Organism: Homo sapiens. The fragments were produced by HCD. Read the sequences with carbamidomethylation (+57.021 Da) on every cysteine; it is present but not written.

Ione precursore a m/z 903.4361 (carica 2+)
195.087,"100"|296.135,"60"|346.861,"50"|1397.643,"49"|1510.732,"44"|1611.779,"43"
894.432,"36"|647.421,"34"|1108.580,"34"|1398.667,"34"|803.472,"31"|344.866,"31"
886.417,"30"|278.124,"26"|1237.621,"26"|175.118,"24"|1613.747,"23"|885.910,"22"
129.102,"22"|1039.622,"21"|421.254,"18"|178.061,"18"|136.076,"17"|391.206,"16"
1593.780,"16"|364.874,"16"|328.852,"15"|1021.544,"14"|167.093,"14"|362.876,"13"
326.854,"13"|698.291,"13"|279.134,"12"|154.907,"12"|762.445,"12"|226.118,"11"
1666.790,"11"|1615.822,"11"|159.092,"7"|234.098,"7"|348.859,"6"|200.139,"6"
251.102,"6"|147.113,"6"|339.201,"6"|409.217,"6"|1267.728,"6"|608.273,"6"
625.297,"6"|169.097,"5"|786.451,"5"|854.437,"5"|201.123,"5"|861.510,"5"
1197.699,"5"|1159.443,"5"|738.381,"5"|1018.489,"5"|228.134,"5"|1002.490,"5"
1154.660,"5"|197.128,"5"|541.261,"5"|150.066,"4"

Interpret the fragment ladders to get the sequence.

Precursor (2+) at m/z 903.4361: neutral mass 1804.858 Da.

y ladder from the C-terminus, baseline water + proton = 19.018:
y1 175.118: +156.100 = R
y3 421.254: +246.136 = a gap (could be F + V, in either order)
y5 647.421: +226.167 = tentatively L/I + L/I
y6 762.445: +115.024 = D
y7 861.510: +99.065 = V
y8 1021.544: +160.034 = C(+57.02)
y9 1108.580: +87.036 = S
y10 1237.621: +129.041 = E
y11 1397.643: +160.022 = C(+57.02)
y12 1510.732: +113.089 = L/I
y13 1611.779: +101.047 = T
Remaining mass between the last y ion and MH+: 194.09 = a gap (could be G + H, or P + P, in either order)

The b series goes from the N-terminus, and its starting value is a proton (1.007):
b2 195.087: +194.080 = a gap (could be G + H, in either order)
b3 296.135: +101.048 = T
b4 409.217: +113.082 = L/I
b6 698.291: +289.074 = a gap (could be C(+57.02) + E, in either order)
b? 1159.443: +461.152 = unidentified residues

Reading, N- to C-terminus: [gap 194.080]TLCESCVD[gap 226.167][gap 246.136]R (unresolved stretches are given as masses). I and L are not distinguished.

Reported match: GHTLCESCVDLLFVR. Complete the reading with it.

194.080: GH, 194.080 by calculation
226.167: LL, 226.168 by calculation
246.136: FV, 246.137 by calculation
Its calculated mass is 1804.860 Da, and the precursor gives 1804.858.

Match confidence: almost certain
Assignments: 175.118: y1; 421.254: y3; 647.421: y5; 762.445: y6; 861.510: y7; 1021.544: y8; 1108.580: y9; 1237.621: y10; 1397.643: y11; 1510.732: y12; 1611.779: y13; 195.087: b2; 296.135: b3; 409.217: b4; 698.291: b6; 1159.443: b10; 1593.780: y13-H2O; 278.124: b3-H2O; 391.206: b4-H2O; 1613.747: b14-H2O; 167.093: a2; 894.432: precursor-H2O(2+)